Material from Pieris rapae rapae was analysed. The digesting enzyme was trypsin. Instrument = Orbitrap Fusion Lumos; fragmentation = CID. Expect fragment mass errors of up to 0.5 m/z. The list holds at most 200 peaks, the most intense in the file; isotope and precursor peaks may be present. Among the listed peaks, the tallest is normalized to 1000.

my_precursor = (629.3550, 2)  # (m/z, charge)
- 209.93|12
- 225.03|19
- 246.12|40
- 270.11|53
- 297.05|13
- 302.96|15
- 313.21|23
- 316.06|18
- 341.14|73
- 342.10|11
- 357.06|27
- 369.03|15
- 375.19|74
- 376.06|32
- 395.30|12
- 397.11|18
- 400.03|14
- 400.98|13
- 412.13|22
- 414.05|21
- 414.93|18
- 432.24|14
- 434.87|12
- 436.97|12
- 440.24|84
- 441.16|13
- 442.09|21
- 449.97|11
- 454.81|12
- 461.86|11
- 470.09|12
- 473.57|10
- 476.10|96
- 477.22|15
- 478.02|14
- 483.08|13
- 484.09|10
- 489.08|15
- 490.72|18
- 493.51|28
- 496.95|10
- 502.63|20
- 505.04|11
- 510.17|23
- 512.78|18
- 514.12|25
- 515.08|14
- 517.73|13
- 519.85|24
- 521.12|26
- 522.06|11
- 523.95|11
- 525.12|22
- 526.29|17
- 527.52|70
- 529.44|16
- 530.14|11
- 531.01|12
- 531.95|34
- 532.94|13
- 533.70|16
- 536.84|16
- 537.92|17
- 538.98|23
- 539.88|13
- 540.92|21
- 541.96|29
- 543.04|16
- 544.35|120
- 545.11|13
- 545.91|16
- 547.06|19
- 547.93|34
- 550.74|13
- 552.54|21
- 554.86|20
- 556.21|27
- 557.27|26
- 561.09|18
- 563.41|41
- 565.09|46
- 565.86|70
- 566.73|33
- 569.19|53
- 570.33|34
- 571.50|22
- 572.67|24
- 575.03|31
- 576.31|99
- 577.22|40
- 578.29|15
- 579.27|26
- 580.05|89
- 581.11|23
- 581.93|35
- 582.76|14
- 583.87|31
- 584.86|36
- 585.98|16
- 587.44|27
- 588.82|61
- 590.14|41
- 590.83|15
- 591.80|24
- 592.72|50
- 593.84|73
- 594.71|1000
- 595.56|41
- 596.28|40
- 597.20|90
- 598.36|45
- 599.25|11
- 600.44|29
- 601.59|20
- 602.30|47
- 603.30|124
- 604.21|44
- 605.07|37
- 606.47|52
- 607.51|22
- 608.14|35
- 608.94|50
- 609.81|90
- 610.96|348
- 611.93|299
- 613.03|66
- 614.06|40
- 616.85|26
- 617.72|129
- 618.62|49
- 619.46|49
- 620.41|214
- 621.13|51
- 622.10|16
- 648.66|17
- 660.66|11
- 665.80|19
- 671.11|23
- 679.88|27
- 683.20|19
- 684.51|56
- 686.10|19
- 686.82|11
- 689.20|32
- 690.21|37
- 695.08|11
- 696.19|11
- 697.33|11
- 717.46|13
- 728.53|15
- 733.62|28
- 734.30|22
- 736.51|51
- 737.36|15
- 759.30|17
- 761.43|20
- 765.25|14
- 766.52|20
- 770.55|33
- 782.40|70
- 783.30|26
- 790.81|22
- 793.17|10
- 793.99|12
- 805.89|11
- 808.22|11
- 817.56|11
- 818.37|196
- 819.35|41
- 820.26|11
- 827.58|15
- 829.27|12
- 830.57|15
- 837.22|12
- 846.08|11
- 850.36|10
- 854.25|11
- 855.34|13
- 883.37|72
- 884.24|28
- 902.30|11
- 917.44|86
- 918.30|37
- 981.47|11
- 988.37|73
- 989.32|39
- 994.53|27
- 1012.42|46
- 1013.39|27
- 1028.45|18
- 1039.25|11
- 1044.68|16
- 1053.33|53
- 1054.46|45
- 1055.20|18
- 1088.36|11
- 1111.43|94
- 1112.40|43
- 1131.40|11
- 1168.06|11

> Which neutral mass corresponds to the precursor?
1256.695 Da, from (m/z − 1.00728) × 2.

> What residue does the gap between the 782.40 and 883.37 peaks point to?
The gap equals 100.97 and corresponds to threonine (T), which has a residue mass of 101.05.

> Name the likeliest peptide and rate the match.
1) GIVAVENVTEVK (0.99)

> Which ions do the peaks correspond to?
y2: 246.12
y3: 375.19
y4: 476.10
y7: 818.37
y8: 917.44
y10++: 544.35
b3: 270.11
b4: 341.14
b5: 440.24
b6: 569.19
b8: 782.40
b9: 883.37
b10: 1012.42
b11: 1111.43
b10-H2O: 994.53
a4: 313.21
precursor-H2O++: 620.41
b5 isotope: 441.16
y4 isotope: 477.22
b8 isotope: 783.30
y7 isotope: 819.35
b9 isotope: 884.24
y8 isotope: 918.30
b10 isotope: 1013.39
b11 isotope: 1112.40

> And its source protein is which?
Alpha-1,4 glucan phosphorylase (PMACD_LOCUS8041, A0A821SRV8, Pieris macdunnoughi), residues 17 to 28.

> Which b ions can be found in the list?
b3, b4, b5, b6, b8, b9, b10 and b11.

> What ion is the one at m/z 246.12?
At m/z 246.12: y2, corresponding to the last 2 residues (VK), charge 1+.

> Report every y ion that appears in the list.
y2, y3, y4, y7, y8 and y10.